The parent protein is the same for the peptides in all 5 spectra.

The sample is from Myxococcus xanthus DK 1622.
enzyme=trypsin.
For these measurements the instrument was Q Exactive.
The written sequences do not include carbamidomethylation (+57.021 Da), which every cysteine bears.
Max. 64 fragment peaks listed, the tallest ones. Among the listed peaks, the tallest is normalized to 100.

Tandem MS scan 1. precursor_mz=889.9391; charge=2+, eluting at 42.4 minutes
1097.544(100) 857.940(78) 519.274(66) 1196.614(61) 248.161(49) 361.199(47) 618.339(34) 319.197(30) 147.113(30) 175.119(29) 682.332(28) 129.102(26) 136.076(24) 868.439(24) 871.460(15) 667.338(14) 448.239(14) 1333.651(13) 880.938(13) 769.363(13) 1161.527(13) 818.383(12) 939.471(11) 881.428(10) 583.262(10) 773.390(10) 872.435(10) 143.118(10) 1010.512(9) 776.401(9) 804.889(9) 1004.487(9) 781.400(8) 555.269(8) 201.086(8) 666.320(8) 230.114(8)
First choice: GIAGM[Oxidation]HVSAASYVAEATK (0.99)
Fragment ions: 147.11: y(1), 248.16: y(2), 319.20: y(3), 448.24: y(4), 519.27: y(5), 618.34: y(6), 781.40: y(7), 868.44: y(8), 939.47: y(9), 1010.51: y(10), 1097.54: y(11), 1196.61: y(12), 1333.65: y(13), 667.34: y(13) 2+, 804.89: y(16) 2+, 583.26: b(6), 682.33: b(7), 769.36: b(8), 1161.53: b(12), 666.32: b(14) 2+, 129.10: y(1)-H2O, 776.40: b(9)-CH4SO, 143.12: a(2), 555.27: a(6), 857.94: precursor-CH4SO 2+, 880.94: precursor-H2O 2+, 881.43: precursor-NH3 2+, 201.09: int(AE), 230.11: int(SAA), 136.08: imm Y

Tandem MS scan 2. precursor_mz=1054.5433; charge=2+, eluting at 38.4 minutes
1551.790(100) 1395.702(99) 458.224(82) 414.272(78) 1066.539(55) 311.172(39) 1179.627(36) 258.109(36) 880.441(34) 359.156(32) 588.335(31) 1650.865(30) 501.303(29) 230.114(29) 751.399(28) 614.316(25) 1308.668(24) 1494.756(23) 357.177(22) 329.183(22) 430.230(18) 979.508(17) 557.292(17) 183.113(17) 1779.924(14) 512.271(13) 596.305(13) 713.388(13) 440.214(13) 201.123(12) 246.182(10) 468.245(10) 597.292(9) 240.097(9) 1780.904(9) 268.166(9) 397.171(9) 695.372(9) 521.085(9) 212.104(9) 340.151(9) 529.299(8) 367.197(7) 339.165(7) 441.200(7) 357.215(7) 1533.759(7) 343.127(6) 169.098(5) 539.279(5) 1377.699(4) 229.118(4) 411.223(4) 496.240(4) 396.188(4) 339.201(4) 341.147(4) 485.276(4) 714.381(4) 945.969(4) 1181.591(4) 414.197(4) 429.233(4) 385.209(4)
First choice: VTQEVGVSEISVEYSSPAVK (0.99)
Fragment ions: 246.18: y(2), 414.27: y(4), 501.30: y(5), 588.34: y(6), 751.40: y(7), 880.44: y(8), 979.51: y(9), 1066.54: y(10), 1179.63: y(11), 1308.67: y(12), 1395.70: y(13), 1494.76: y(14), 1551.79: y(15), 1650.87: y(16), 201.12: b(2), 329.18: b(3), 458.22: b(4), 557.29: b(5), 614.32: b(6), 713.39: b(7), 1377.70: y(13)-H2O, 945.97: y(18)-NH3 2+, 183.11: b(2)-H2O, 311.17: b(3)-H2O, 440.21: b(4)-H2O, 441.20: b(4)-NH3, 539.28: b(5)-H2O, 596.31: b(6)-H2O, 597.29: b(6)-NH3, 695.37: b(7)-H2O, 430.23: a(4), 529.30: a(5), 169.10: int(PA), 212.10: int(TQ-H2O), 229.12: int(EV), 230.11: int(TQ), 240.10: int(QE-H2O), 258.11: int(QE), 268.17: int(PAV), 339.17: int(QEV-H2O), 341.15: int(TQE-H2O), 357.18: int(QEV), 359.16: int(TQE), 385.21: int(EVGV), 414.20: int(QEVG), 429.23: int(VSEI)

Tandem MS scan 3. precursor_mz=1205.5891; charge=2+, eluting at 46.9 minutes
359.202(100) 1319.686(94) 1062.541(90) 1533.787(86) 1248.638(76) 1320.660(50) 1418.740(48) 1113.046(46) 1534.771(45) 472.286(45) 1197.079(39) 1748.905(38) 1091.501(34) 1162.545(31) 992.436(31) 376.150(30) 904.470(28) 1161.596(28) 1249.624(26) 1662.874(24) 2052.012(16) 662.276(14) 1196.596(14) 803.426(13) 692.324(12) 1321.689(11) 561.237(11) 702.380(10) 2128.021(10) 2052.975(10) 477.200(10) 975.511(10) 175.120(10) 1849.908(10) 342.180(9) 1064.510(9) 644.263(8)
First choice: GGAPYDTSKDVASVSATTTEIPSR (0.99)
Fragment ions: 175.12: y(1), 359.20: y(3), 472.29: y(4), 702.38: y(6), 803.43: y(7), 904.47: y(8), 975.51: y(9), 1062.54: y(10), 1161.60: y(11), 1248.64: y(12), 1319.69: y(13), 1418.74: y(14), 1533.79: y(15), 1748.91: y(17), 2128.02: y(20), 1064.51: y(20) 2+, 1113.05: y(21) 2+, 561.24: b(6), 662.28: b(7), 992.44: b(10), 1091.50: b(11), 1162.55: b(12), 2052.01: b(21), 342.18: y(3)-NH3, 644.26: b(7)-H2O, 1196.60: precursor-H2O 2+, 1197.08: precursor-NH3 2+, 376.15: int(PYD), 477.20: int(PYDT), 692.32: int(PYDTSK)

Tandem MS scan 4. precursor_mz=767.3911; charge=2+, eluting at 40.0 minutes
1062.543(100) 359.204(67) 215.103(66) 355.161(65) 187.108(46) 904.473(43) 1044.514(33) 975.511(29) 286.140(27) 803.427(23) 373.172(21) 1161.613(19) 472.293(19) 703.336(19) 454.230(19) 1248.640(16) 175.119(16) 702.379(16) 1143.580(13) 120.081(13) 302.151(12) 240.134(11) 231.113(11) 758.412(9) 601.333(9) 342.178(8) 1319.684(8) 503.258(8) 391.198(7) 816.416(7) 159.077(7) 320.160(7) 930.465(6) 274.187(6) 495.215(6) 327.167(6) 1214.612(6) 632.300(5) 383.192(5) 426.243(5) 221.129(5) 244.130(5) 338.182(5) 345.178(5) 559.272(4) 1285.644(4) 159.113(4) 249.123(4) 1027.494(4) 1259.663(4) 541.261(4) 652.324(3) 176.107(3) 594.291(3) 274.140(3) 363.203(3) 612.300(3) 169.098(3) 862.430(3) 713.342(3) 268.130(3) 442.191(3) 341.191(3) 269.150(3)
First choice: DVASVSATTTEIPSR (0.99)
Fragment ions: 175.12: y(1), 359.20: y(3), 472.29: y(4), 601.33: y(5), 702.38: y(6), 803.43: y(7), 904.47: y(8), 975.51: y(9), 1062.54: y(10), 1161.61: y(11), 1248.64: y(12), 1319.68: y(13), 215.10: b(2), 286.14: b(3), 373.17: b(4), 559.27: b(6), 341.19: y(3)-H2O, 342.18: y(3)-NH3, 268.13: b(3)-H2O, 355.16: b(4)-H2O, 454.23: b(5)-H2O, 541.26: b(6)-H2O, 612.30: b(7)-H2O, 713.34: b(8)-H2O, 187.11: a(2), 345.18: a(4), 159.08: int(AS), 274.14: int(SVS)

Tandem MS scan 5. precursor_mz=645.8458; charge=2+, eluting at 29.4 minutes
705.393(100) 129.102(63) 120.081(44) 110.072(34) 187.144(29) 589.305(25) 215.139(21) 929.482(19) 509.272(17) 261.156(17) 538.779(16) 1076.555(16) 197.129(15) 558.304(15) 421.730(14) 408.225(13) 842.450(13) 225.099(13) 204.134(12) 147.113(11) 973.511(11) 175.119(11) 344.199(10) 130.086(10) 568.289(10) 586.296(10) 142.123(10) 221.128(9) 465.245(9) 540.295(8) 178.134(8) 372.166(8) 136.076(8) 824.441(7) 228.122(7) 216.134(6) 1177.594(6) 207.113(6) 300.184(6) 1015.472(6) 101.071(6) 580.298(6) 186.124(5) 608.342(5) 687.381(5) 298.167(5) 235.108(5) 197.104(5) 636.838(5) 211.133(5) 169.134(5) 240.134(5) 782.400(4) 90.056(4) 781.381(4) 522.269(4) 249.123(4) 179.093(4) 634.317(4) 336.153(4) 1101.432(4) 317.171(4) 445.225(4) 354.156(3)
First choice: ITFSHPVTFGGK (0.99)
Fragment ions: 147.11: y(1), 204.13: y(2), 261.16: y(3), 408.23: y(4), 509.27: y(5), 608.34: y(6), 705.39: y(7), 842.45: y(8), 421.73: y(8) 2+, 929.48: y(9), 465.25: y(9) 2+, 1076.56: y(10), 538.78: y(10) 2+, 1177.59: y(11), 589.31: y(11) 2+, 215.14: b(2), 586.30: b(5), 129.10: y(1)-H2O, 130.09: y(1)-NH3, 186.12: y(2)-H2O, 687.38: y(7)-H2O, 824.44: y(8)-H2O, 580.30: y(11)-H2O 2+, 197.13: b(2)-H2O, 344.20: b(3)-H2O, 568.29: b(5)-H2O, 187.14: a(2), 558.30: a(5), 636.84: precursor-H2O 2+, 197.10: int(SH-CO), 207.11: int(FS-CO), 221.13: int(TF-CO), 225.10: int(SH), 235.11: int(FS), 249.12: int(TF), 336.15: int(TFS), 354.16: int(FSH-H2O), 372.17: int(FSH), 110.07: imm H, 120.08: imm F

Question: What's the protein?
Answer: DUF2911 domain-containing protein (MXAN_6196, Q1CZ46).

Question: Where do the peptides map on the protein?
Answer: VTQEVGVSEISVEYSSPAVK (39-58), ITFSHPVTFGGK (83-94), GGAPYDTSKDVASVSATTTEIPSR (125-148), DVASVSATTTEIPSR (134-148), GIAGMHVSAASYVAEATK (196-213).

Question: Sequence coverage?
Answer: 26%, that is 74 of 285 residues.